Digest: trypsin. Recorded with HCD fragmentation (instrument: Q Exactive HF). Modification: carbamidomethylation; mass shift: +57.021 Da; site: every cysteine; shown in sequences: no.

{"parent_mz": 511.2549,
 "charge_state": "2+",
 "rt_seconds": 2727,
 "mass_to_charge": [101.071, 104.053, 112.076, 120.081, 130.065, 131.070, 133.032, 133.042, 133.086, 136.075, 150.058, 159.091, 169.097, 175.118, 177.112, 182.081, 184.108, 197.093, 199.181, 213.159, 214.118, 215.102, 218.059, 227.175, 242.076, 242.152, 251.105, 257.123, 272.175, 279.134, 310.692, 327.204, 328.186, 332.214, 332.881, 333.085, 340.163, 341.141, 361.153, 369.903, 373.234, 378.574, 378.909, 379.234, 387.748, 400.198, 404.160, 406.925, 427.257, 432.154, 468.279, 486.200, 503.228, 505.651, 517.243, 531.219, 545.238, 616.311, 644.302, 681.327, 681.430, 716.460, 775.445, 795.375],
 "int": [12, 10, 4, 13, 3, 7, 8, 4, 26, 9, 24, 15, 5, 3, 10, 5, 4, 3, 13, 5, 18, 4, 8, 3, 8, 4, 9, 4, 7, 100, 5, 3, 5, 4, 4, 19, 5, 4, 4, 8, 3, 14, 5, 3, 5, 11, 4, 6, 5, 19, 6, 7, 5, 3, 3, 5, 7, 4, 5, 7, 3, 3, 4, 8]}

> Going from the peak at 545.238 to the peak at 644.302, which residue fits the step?
A residue mass of 99.068, that of valine (V), matches the observed gap of 99.064.

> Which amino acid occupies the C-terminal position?
Tyrosine, i.e. Y.

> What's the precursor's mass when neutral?
1020.495 Da, found by subtracting 1.00728 from the m/z and multiplying the difference by 2.

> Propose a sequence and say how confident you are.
{"GCDVIVVPY": "99%"}

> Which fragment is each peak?
279.134 = y2, 432.154 = b4, 333.085 = b3, 136.075 = imm. Y, 218.059 = b2, 545.238 = b5, 328.186 = DVI internal, 644.302 = b6, 427.257 = DVIV internal, 182.081 = y1, 404.160 = a4, 616.311 = a6, 133.042 = imm. C(cam), 517.243 = a5